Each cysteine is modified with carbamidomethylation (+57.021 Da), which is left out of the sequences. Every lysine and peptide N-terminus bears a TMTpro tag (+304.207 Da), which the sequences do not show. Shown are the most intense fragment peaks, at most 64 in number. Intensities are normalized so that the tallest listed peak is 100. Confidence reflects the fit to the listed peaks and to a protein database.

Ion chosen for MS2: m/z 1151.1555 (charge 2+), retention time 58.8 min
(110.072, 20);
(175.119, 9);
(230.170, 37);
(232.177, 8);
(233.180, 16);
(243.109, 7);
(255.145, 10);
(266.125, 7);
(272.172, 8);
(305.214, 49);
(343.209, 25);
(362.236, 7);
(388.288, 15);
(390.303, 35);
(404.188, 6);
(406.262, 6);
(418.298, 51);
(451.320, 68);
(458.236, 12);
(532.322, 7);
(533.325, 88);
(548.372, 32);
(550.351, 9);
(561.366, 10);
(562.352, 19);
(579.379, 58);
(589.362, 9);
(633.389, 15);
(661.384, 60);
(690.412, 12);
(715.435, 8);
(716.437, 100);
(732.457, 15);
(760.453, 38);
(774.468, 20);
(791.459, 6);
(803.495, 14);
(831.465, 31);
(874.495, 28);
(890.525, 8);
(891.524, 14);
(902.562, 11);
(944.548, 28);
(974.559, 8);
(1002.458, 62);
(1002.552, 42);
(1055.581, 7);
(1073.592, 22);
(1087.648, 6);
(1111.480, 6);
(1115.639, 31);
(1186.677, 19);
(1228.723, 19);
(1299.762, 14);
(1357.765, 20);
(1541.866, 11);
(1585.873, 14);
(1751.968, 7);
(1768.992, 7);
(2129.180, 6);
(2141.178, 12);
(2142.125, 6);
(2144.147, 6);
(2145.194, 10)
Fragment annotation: [(451.320, "y1 +K"), (579.379, "y2 +Q"), (716.437, "y3 +H"), (831.465, "y4 +D"), (944.548, "y5 +L"), (1073.592, "y6 +E"), (1186.677, "y7 +L"), (1299.762, "y8 +L"), (1541.866, "y10 +NQ"), (1768.992, "y12 +QV"), (418.298, "b1 +I"), (533.325, "b2 +D"), (661.384, "b3 +Q"), (760.453, "b4 +V"), (874.495, "b5 +N"), (1002.552, "b6 +Q"), (1115.639, "b7 +L"), (1228.723, "b8 +L"), (1357.765, "b9 +E"), (1585.873, "b11 +LD"), (561.366, "y2-H2O"), (562.352, "y2-NH3"), (1055.581, "y6-H2O"), (1751.968, "y12-NH3"), (390.303, "a1"), (633.389, "a3"), (732.457, "a4"), (974.559, "a6"), (1087.648, "a7"), (243.109, "int NQ"), (266.125, "int HQ"), (110.072, "immonium H"), (305.214, "intact tag")]
Best match: IDQVNQLLELDHQK (0.99)
Modified residues: only the fixed ones | Matched intensity: 70% | Backbone bonds with an ion: 13 of 13 | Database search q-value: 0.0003 | Protein match: COP9 signalosome complex subunit 2 (COPS2, P61201) | Location: 402-415 | Neutral mass: 2300.296 Da

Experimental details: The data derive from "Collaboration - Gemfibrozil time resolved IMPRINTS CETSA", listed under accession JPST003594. The sample was sourced from Homo sapiens. PC3 cells treated with gemfibrozil or DMSO, heat-challenged at several temperatures, soluble proteins digested, TMT16 labelled and pooled per temperature, fractionated offline, analysed on a Q Exactive. Sample conditions: strain: PC3; fraction: 12. The peptides result from digestion with trypsin. MS/MS on Q Exactive, fragmentation by HCD.